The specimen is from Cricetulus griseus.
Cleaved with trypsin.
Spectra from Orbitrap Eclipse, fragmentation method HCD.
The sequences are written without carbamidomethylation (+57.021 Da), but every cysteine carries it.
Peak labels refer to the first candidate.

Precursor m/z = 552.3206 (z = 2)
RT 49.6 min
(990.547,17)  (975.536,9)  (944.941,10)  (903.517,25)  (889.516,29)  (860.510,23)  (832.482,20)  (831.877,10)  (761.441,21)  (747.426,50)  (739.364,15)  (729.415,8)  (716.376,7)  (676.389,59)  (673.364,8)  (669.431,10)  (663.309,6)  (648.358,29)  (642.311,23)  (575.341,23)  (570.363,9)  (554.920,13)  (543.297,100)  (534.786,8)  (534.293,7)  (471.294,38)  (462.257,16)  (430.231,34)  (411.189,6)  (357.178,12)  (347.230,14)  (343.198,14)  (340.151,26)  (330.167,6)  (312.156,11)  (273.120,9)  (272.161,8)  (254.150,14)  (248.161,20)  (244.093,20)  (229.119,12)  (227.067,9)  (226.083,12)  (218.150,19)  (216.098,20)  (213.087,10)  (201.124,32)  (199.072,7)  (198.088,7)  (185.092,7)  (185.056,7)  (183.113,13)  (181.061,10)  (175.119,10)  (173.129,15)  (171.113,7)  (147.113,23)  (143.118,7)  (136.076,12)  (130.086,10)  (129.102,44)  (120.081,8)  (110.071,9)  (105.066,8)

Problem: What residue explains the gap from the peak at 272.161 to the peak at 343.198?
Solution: The spacing of 71.037 matches alanine (A), whose residue mass is 71.037.

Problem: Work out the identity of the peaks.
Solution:
ion	m/z
y1-H2O	129.102
y1-NH3	130.086
y1	147.113
a2	173.129
b2-H2O	183.113
b2	201.124
b3-H2O	254.150
b3	272.161
ISE-H2O internal	312.156
ISE internal	330.167
b4	343.198
y6	648.358
y7	761.441
y8	832.482
y9	903.517
y10	990.547

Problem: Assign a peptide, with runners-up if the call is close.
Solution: {"LSAAISEVVSK": "confident, 99%"}
Another precursor seems to contribute: QDLATLDVTK (2+), giving b2 244.093, y2 248.161, y3 347.230, b3 357.178, y4 462.257, y5 575.341, y6 676.389, y7 747.426, y8 860.510, y9 975.536